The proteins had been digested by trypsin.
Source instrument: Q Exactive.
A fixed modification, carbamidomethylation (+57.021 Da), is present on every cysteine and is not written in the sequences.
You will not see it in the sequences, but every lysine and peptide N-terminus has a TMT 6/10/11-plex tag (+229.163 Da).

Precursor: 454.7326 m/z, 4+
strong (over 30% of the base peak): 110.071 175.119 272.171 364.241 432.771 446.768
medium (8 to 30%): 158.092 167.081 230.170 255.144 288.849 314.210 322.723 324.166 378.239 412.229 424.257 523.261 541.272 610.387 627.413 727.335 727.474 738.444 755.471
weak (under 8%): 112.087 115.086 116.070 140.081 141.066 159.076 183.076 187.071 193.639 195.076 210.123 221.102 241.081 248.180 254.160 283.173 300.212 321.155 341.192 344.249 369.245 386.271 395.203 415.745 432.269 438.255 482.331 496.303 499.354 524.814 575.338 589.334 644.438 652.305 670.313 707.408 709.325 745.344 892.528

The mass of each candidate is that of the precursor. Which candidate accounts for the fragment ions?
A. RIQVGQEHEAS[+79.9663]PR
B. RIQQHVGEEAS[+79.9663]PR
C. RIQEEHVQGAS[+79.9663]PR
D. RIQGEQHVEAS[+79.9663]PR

Option: B; peptide: RIQQHVGEEAS[+79.9663]PR. Series b and y, matched ions: 8 for A, 14 for B, 7 for C and 8 for D.

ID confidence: near certain
Fragment annotation: imm. H (110.07); imm. R-NH3 (112.09); y1-NH3 (158.09); int. GE-CO (159.08); y1 (175.12); int. GE (187.07); b1 2+ (193.64); intact tag (230.17); y2-H2O (254.16); y2-NH3 (255.14); y2 (272.17); b3 2+ (314.21); y3-H3PO4 (341.19); b4 2+ (378.24); b1 (386.27); y4-H3PO4 (412.23); b5-NH3 2+ (438.26); b5 2+ (446.77); b2-NH3 (482.33); b6 2+ (496.30); b2 (499.35); b7 2+ (524.81); y5-H3PO4 (541.27); b8 2+ (589.33); b3-NH3 (610.39); b3 (627.41); y6-H3PO4 (670.31); y7-H3PO4 (727.34); a4 (727.47); b4-NH3 (738.44); b4 (755.47); b5 (892.53)